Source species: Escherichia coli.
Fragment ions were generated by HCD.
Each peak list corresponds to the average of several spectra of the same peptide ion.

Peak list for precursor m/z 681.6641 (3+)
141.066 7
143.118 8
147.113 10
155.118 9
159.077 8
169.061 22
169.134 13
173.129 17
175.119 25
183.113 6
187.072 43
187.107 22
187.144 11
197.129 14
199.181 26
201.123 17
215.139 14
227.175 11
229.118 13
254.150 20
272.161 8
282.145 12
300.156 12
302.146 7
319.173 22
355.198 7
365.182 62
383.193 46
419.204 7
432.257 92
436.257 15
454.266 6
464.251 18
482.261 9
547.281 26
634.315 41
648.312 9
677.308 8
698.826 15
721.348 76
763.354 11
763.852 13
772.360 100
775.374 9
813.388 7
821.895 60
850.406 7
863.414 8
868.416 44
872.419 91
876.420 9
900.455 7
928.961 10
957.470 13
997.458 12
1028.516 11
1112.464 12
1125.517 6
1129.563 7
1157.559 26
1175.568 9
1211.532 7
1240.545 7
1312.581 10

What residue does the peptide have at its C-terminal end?
The residue is arginine (R).

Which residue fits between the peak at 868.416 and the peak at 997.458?
Between the peaks lies a gap of 129.042, matching glutamate (E), for which the residue mass is 129.043.

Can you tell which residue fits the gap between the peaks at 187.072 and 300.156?
The peaks are 113.084 apart, matching leucine or isoleucine (L/I) with residue mass 113.084.

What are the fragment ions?
y1: 175.12
y3: 319.17
y4: 432.26
y5: 547.28
y6: 634.32
y7: 721.35
y8: 868.42
y9: 997.46
y10: 1125.52
y11: 1240.55
y12^2: 698.83
y13^2: 772.36
y14^2: 821.90
y15^2: 872.42
y16^2: 928.96
y17^2: 957.47
b2: 187.07
b3: 300.16
b10: 1175.57
y3-NH3: 302.15
y8-H2O: 850.41
y13-H2O^2: 763.35
y13-NH3^2: 763.85
y14-NH3^2: 813.39
y15-H2O^2: 863.41
b2-H2O: 169.06
b3-H2O: 282.15
b4-H2O: 383.19
b5-H2O: 482.26
b8-H2O: 900.46
b9-H2O: 1028.52
b10-H2O: 1157.56
a2: 159.08
a3: 272.16
int. TV-CO: 173.13
int. TV-H2O: 183.11
int. LT-CO: 187.14
int. LT-H2O: 197.13
int. TV: 201.12
int. LT: 215.14
int. DL: 229.12
int. FRD: 419.20

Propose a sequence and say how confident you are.
EGLTVFRDQEFSSDLGSR (almost certain)

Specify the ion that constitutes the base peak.
The peak at m/z 772.360 is assigned to y13^2, which represents the last 13 residues (FRDQEFSSDLGSR), charge 2+.

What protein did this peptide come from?
Aminopeptidase N (pepN, P04825), residues 320 to 337.